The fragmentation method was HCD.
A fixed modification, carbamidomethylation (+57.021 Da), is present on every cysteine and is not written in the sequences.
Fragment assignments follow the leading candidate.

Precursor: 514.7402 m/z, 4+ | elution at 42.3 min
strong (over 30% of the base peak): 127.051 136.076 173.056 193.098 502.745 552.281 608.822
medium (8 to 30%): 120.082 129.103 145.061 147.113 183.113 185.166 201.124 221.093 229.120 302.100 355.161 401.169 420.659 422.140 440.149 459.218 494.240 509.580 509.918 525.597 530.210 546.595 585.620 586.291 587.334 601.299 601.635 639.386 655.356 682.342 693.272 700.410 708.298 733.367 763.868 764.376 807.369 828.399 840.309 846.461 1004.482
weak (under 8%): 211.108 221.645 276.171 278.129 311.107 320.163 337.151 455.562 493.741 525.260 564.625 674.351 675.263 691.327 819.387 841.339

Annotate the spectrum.
m/z 147.113: y1 +K
m/z 655.356: y5
m/z 1004.482: y8 +SFD
m/z 502.745: y8^2
m/z 552.281: y9^2 +V
m/z 608.822: y10^2 +L
m/z 682.342: y11^2 +M(ox)
m/z 763.868: y12^2 +Y
m/z 509.580: y12^3
m/z 828.399: y13^2 +E
m/z 585.620: y14^3 +V
m/z 173.056: b2 +GD
m/z 302.100: b3 +E
m/z 401.169: b4 +V
m/z 530.210: b5 +E
m/z 693.272: b6 +Y
m/z 840.309: b7 +M(ox)
m/z 129.103: y1-H2O
m/z 493.741: y8-H2O^2
m/z 819.387: y13-H2O^2
m/z 675.263: b6-H2O
m/z 145.061: a2
m/z 201.124: internal EV-CO
m/z 211.108: internal EV-H2O
m/z 229.120: internal EV
m/z 311.107: internal YM(ox)
m/z 422.140: internal EYM(ox)-H2O
m/z 440.149: internal EYM(ox)
m/z 120.082: Imm-F
m/z 136.076: Imm-Y
m/z 494.240: y8-H2O^2 13C
m/z 509.918: y12^3 13C
m/z 764.376: y12^2 13C

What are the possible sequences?
GDEVEYM(ox)LVSFDHENKK (99%)

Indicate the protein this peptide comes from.
Glutamate--cysteine ligase catalytic subunit (GCLC, P48506), residues 48 to 64.

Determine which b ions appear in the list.
b2, b3, b4, b5, b6 and b7.

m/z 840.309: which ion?
The peak at m/z 840.309 comes from b7, that is, the first 7 residues (GDEVEYM), charge 1+.